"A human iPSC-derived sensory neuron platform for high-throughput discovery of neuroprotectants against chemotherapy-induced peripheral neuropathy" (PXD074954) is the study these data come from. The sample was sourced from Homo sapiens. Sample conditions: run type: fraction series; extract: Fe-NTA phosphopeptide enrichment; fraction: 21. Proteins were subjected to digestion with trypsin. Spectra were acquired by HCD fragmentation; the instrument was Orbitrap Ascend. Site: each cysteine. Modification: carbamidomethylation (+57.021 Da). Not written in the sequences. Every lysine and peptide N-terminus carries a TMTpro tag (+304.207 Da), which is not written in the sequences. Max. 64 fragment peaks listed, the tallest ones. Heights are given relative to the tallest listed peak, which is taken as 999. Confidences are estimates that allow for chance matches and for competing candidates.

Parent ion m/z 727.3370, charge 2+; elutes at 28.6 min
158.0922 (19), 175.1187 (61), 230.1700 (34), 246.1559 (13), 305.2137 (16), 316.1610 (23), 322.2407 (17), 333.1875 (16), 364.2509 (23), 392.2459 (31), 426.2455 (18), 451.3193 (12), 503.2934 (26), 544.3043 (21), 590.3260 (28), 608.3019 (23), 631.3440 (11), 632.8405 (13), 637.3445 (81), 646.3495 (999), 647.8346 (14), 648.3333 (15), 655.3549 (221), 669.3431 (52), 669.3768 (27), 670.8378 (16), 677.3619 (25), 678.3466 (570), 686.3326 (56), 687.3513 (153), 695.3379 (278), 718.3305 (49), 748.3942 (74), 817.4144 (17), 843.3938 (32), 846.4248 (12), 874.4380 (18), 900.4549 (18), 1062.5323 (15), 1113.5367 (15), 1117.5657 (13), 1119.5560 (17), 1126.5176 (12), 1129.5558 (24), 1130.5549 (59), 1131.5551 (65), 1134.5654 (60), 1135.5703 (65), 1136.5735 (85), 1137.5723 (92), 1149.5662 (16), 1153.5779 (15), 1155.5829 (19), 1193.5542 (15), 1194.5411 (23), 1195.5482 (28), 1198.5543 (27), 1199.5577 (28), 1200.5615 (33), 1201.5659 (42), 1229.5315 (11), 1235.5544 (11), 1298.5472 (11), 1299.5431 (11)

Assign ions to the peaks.
175.12: y1 +R
246.16: y2 +A
333.19: y3 +S
503.29: y5 +GL
590.33: y6 +S
677.36: y7 +S
748.39: y8 +A
392.25: b1 +S
158.09: y1-NH3
316.16: y3-NH3
817.41: y9-H3PO4
608.30: b3-H3PO4
364.25: a1
678.35: precursor-H3PO4 2+
695.34: precursor-CH4SO 2+
718.33: precursor-H2O 2+
305.21: tag ion

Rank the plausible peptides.
SM[+15.9949]S[+79.9663]ASSGLSAR, probability 0.98

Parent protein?
Serine/threonine-protein kinase MRCK alpha (CDC42BPA, Q5VT25), residues 1627 to 1637.

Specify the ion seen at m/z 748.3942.
You are looking at y8 at m/z 748.3942, which corresponds to the last 8 residues (ASSGLSAR), charge 1+.

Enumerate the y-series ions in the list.
y1, y2, y3, y5, y6, y7 and y8.

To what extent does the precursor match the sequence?
The deviation from the calculated m/z of 727.3375 is -0.7 ppm.